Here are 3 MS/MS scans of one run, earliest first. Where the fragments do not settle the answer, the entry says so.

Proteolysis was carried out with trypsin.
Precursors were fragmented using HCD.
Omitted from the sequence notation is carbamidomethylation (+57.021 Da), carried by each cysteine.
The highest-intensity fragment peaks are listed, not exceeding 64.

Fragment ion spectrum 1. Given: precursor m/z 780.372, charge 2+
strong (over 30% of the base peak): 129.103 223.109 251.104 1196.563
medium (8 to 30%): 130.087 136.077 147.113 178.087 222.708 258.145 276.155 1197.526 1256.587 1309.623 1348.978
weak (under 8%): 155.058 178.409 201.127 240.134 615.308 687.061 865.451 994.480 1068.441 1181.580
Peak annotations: 129.103 = y1-H2O, 130.087 = y1-NH3, 136.077 = imm(Y), 147.113 = y1, 223.109 = a2, 251.104 = b2, 615.308 = y5, 865.451 = y7, 994.480 = y8, 1196.563 = y10, 1309.623 = y11
Likeliest peptide: SYLSDEHIAFVEK + a sodium ion in place of a proton (+21.982 Da) (site open) (probable)

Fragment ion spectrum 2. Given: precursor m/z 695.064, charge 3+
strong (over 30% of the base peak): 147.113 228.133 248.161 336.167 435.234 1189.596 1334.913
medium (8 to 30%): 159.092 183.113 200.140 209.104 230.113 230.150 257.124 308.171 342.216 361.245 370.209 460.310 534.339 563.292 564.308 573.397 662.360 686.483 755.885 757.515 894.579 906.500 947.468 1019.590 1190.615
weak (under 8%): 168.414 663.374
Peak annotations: 147.113 = y1, 200.140 = internal VQ-CO, 209.104 = internal AH, 228.133 = internal VQ, 230.150 = y2-H2O, 248.161 = y2, 308.171 = a3, 336.167 = b3, 361.245 = y3, 435.234 = b4, 460.310 = y4, 563.292 = b5, 573.397 = y5, 662.360 = b6, 686.483 = y6, 755.885 = b14 2+, 757.515 = y7, 894.579 = y8, 947.468 = b9, 1189.596 = b11
Likeliest peptide: (fo)-VAHVQVGNNLEHALLVLTK (probable)
Calculated monoisotopic mass: 2082.1586 Da

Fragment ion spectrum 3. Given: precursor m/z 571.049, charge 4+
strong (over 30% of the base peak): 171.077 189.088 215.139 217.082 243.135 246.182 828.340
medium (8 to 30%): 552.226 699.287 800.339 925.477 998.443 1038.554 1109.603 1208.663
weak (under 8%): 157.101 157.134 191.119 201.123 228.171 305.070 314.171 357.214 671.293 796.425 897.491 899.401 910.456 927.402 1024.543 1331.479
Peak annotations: 189.088 = a2, 201.123 = internal TV, 215.139 = internal EL-CO, 217.082 = b2, 228.171 = y2-H2O, 243.135 = internal EL, 246.182 = y2, 314.171 = internal ALE, 357.214 = y3-H2O, 552.226 = b5, 699.287 = b6, 800.339 = a7, 828.340 = b7, 927.402 = b8, 998.443 = b9, 1024.543 = y18-NH3 2+
Likeliest peptide: SELEAFEVALENVRPTVEVK + a sodium ion in place of a proton (+21.982 Da) (site open) (uncertain)